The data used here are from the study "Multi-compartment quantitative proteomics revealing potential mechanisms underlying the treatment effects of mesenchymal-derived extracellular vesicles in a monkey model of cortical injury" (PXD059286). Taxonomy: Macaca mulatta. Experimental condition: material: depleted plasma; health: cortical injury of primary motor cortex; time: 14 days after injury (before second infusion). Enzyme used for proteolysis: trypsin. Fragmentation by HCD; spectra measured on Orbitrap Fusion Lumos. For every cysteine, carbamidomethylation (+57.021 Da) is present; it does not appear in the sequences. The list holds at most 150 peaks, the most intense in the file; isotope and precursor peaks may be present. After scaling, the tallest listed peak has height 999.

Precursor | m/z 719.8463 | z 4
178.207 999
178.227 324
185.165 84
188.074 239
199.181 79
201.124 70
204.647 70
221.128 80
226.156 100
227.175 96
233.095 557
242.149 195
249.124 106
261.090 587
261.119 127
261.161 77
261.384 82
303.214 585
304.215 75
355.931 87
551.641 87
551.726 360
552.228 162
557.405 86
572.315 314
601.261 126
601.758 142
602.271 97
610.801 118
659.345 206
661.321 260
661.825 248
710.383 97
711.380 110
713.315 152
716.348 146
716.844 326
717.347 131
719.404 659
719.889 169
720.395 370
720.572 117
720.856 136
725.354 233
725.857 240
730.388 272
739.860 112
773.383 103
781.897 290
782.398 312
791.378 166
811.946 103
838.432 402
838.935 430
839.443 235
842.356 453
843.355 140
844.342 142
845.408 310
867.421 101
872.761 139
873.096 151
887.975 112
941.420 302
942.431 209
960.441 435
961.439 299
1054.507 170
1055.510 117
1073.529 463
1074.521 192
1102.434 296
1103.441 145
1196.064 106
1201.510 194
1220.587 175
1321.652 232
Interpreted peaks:
303.214 → y2 +KR
572.315 → y5 +PGD
659.345 → y6 +S
730.388 → y7 +A
845.408 → y8 +D
960.441 → y9 +D
1073.529 → y10 +L
1220.587 → y11 +F
610.801 → y11(2+)
1321.652 → y12 +T
661.321 → y12(2+)
725.354 → y13(2+) +Q
781.897 → y14(2+) +L
838.432 → y15(2+) +L
887.975 → y16(2+) +V
716.348 → y19(3+) +DQE
1196.064 → y21(2+) +DE
872.761 → y23(3+) +PK
261.090 → b2 +ME
601.261 → b5 +PKD
1102.434 → b9
551.726 → b9(2+)
1201.510 → b10 +V
716.844 → y13-17(2+)
773.383 → y14-17(2+)
233.095 → a2
199.181 → internal LL-28
221.128 → internal TF-28
226.156 → internal PK
227.175 → internal LL
242.149 → internal LQ
249.124 → internal TF
261.161 → internal FL
713.315 → internal PKDEDQ
304.215 → y2 M+1
552.228 → b9(2+) M+1
661.825 → y12(2+) M+1
717.347 → y13-17(2+) M+1
725.857 → y13(2+) M+1
782.398 → y14(2+) M+1
838.935 → y15(2+) M+1
839.443 → y15(2+) M+2
873.096 → y23(3+) M+1
961.439 → y9 M+1
1103.441 → b9 M+1
Putative peptide: MEPKDEDQEVLLQTFLDDASPGDKR
Probability: 99%
Not ruled out: none
Mods: none
Elemental formula: C122H194N32O46S
Precursor error: +0.5 ppm
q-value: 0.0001